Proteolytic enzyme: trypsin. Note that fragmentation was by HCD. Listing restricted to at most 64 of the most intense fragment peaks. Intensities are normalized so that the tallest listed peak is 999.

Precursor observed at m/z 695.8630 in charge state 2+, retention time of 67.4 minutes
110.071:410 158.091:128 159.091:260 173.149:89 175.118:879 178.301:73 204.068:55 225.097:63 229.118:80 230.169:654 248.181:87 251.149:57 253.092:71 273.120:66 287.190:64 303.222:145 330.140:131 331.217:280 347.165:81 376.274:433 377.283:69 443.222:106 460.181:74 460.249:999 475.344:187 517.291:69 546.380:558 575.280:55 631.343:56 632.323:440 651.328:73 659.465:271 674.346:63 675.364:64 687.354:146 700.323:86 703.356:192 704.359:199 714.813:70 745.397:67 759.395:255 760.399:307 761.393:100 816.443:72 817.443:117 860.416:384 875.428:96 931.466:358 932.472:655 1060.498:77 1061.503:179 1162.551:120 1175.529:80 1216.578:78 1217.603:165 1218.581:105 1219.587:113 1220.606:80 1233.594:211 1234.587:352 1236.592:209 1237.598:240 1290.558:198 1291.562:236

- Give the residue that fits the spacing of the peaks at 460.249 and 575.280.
  The two peaks differ by 115.031; this matches aspartate (D), residue mass 115.027.

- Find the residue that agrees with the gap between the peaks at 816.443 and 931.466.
  The gap amounts to 115.023; the matching residue is aspartate (D) at residue mass 115.027.

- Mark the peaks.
    175.118 y1 +R
  347.165 y3 +GD
  460.249 y4 +L
  575.280 y5 +D
  759.395 y7 +AL
  1060.498 y9 +WD
  331.217 b1 +(tmt)-T
  517.291 b2 +W
  632.323 b3 +D
  703.356 b4 +A
  816.443 b5 +L
  931.466 b6 +D
  158.091 y1-NH3
  273.120 y2-NH3
  330.140 y3-NH3
  443.222 y4-NH3
  303.222 a1
  675.364 a4
  159.091 imm(W)
  230.169 tag ion

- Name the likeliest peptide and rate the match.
  (tmt)-TWDALDLGDR
Estimated probability: 99%

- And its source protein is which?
  Glycylpeptide N-tetradecanoyltransferase 1 (NMT1, P30419, Homo sapiens), residues 157 to 166 (not unique: other genes encoding it, 1).